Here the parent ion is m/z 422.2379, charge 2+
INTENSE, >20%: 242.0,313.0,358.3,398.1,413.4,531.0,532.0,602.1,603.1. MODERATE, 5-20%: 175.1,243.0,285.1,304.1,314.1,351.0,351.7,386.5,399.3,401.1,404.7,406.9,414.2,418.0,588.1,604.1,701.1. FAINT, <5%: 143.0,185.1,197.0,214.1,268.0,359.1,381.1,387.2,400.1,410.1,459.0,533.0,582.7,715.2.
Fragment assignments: 175.1 = y1, 304.1 = y2, 418.0 = y3, 531.0 = y4, 602.1 = y5, 715.2 = y6, 358.3 = y6^2+, 242.0 = b3, 313.0 = b4, 401.1 = y3-17, 214.1 = a3, 285.1 = a4, 398.1 = a5, 413.4 = p-18^2+, 532.0 = y4 iso1, 603.1 = y5 iso1
Best hit: AGIALNER (99%)
Modified residues: none
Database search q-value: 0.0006
Precursor neutral mass: 842.461 Da

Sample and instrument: Digestion was done with trypsin. For these spectra the fragmentation method was CID. Fragment m/z values are accurate only to about 0.5.